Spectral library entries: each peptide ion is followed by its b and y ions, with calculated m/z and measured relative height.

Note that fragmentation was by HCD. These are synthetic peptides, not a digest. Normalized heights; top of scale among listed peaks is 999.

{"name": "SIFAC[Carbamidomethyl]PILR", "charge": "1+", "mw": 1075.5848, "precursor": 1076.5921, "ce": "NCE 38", "moz": [175.119, 201.123, 288.203, 348.192, 419.229, 498.340, 579.260, 658.370, 729.408], "intensity": [999, 509, 150, 979, 420, 380, 90, 100, 120], "ann": ["y1", "b2", "y2", "b3", "b4", "y4", "b5", "y5", "y6"]}

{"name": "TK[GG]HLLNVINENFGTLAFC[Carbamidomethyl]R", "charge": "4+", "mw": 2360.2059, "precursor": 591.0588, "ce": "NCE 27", "moz": [175.119, 333.673, 335.150, 354.214, 411.235, 460.769, 481.252, 482.218, 513.276, 517.311, 553.255, 565.965, 574.333, 594.336, 638.854, 666.339, 695.875, 707.420, 767.387, 769.410, 797.920, 821.463, 824.408, 848.444, 920.531, 971.477, 1033.615], "intensity": [80, 90, 110, 70, 130, 509, 60, 669, 40, 190, 999, 60, 180, 60, 270, 430, 450, 90, 220, 140, 130, 150, 490, 160, 230, 70, 150], "ann": ["y1", "y5^2", "y2", "b5^2", "b6^2", "b7^2", "b3", "y3", "b12^3", "b8^2", "y4", "b14^3", "b9^2", "b4", "b10^2", "y5", "b11^2", "b5", "y6", "b12^2", "b13^2", "b6", "y7", "b14^2", "b7", "y8", "b8"]}

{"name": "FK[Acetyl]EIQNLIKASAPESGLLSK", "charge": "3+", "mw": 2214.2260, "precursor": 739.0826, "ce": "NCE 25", "moz": [147.113, 234.145, 318.181, 415.735, 447.224, 451.253, 458.250, 514.792, 560.308, 594.335, 604.366, 614.358, 650.877, 657.874, 688.366, 693.393, 733.409, 764.441, 802.409, 828.470, 830.462, 885.012, 901.499, 915.493, 949.533, 988.531, 1028.578, 1034.586, 1059.568, 1187.663, 1385.779], "intensity": [10, 60, 360, 140, 140, 20, 30, 20, 20, 170, 20, 180, 20, 80, 20, 90, 170, 60, 50, 150, 559, 270, 140, 60, 999, 140, 110, 70, 150, 70, 20], "ann": ["y1", "y2", "b2", "y8^2", "b3", "y9^2", "b7^2", "b8^2", "b4", "y12^2", "y6", "b10^2", "y13^2", "b11^2", "b5", "b12^2", "y7", "y15^2", "b6", "y16^2", "y8", "y17^2", "y9", "b7", "y18^2", "y10", "b8", "y19^2", "y11", "y12", "b12"]}

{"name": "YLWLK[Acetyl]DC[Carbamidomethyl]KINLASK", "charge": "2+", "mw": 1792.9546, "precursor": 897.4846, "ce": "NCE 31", "moz": [147.113, 234.145, 277.155, 305.182, 418.266, 463.234, 532.309, 576.318, 609.829, 645.393, 666.371, 746.424, 759.411, 773.488, 815.953, 933.519, 1048.546, 1218.651, 1262.660, 1331.735, 1517.814], "intensity": [140, 460, 460, 340, 170, 460, 300, 150, 360, 80, 410, 60, 999, 60, 190, 390, 559, 869, 50, 569, 290], "ann": ["y1", "y2", "b2", "y3", "y4", "b3", "y5", "b4", "y10^2", "y6", "y11^2", "b5", "y12^2", "y7", "y13^2", "y8", "y9", "y10", "b9", "y11", "y12"]}

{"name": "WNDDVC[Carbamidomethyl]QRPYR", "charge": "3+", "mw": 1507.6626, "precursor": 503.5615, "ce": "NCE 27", "moz": [175.119, 296.172, 301.130, 360.201, 435.235, 440.216, 489.751, 547.264, 604.777, 661.799, 667.783], "intensity": [20, 20, 30, 50, 40, 250, 340, 350, 709, 999, 10], "ann": ["y1", "y4^2", "b2", "y5^2", "y3", "y6^2", "y7^2", "y8^2", "y9^2", "y10^2", "b10^2"]}

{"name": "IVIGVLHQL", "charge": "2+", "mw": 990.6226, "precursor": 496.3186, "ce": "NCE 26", "moz": [213.160, 260.160, 326.244, 383.265, 390.242, 397.219, 482.334, 510.303, 609.372, 666.393, 779.477, 878.546], "intensity": [559, 20, 30, 30, 170, 120, 10, 100, 60, 500, 999, 100], "ann": ["b2", "y2", "b3", "b4", "y7^2", "y3", "b5", "y4", "y5", "y6", "y7", "y8"]}

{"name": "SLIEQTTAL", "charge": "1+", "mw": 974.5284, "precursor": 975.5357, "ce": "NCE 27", "moz": [201.123, 203.139, 304.187, 314.207, 405.234, 443.250, 533.293, 571.309, 662.336, 672.356, 773.404, 844.441], "intensity": [619, 90, 110, 999, 120, 799, 350, 779, 150, 919, 260, 380], "ann": ["b2", "y2", "y3", "b3", "y4", "b4", "y5", "b5", "y6", "b6", "b7", "b8"]}

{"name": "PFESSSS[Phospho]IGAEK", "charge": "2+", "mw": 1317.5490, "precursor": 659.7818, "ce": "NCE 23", "moz": [147.113, 245.128, 276.155, 374.171, 404.214, 461.203, 517.298, 771.328, 858.360, 945.392, 1074.435, 1172.451, 1221.504], "intensity": [250, 999, 220, 599, 450, 250, 90, 160, 200, 649, 709, 110, 430], "ann": ["y1", "b2", "y2", "b3", "y4", "b4", "y5", "y7", "y8", "y9", "y10", "b11", "y11"]}